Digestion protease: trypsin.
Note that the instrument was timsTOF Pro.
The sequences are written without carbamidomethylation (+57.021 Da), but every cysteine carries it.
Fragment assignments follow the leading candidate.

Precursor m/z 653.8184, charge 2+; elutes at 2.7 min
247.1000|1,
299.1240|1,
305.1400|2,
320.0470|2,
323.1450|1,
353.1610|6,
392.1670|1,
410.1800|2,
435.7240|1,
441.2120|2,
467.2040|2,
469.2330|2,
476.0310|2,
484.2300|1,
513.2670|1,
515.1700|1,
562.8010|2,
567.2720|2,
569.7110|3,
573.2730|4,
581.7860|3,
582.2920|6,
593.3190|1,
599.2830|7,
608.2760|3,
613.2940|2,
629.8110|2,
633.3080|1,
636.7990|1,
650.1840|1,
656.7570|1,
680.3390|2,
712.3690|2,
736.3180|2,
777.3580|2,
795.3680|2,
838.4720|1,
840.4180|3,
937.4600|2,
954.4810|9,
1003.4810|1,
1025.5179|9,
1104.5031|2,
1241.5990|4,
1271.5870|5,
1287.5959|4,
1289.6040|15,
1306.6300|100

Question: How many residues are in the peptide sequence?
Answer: Length: 12 residues.

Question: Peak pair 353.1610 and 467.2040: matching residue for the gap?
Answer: Gap of 114.0430 observed, consistent with residue mass 114.0429 for asparagine (N).

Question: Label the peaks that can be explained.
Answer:
| m/z | ion |
|---|---|
| 1306.6300 | precursor |
| 1025.5179 | y9 |
| 954.4810 | y8 |
| 599.2830 | y5 |
| 353.1610 | b4 |
| 573.2730 | y10-NH3++ |
| 581.7860 | y10++ |
| 840.4180 | y7 |
| 441.2120 | y3 |
| 712.3690 | y6 |
| 777.3580 | b8-H2O |
| 937.4600 | y8-NH3 |
| 469.2330 | y8-NH3++ |
| 410.1800 | SHAN internal |
| 467.2040 | b5 |
| 795.3680 | b8 |
| 513.2670 | y9++ |
| 323.1450 | HAN internal |
| 1003.4810 | b10 |

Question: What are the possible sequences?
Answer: GSHANQLSAHER - confident, 99%

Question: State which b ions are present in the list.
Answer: b4, b5, b8 and b10.

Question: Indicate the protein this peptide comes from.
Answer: Quinol:cytochrome c oxidoreductase monoheme cytochrome subunit (SAMN05444388_101277, A0A1M6RCA4), residues 156 to 167; the same sequence is also encoded elsewhere (other genes: 1).

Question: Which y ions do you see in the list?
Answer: y3, y5, y6, y7, y8, y9 and y10.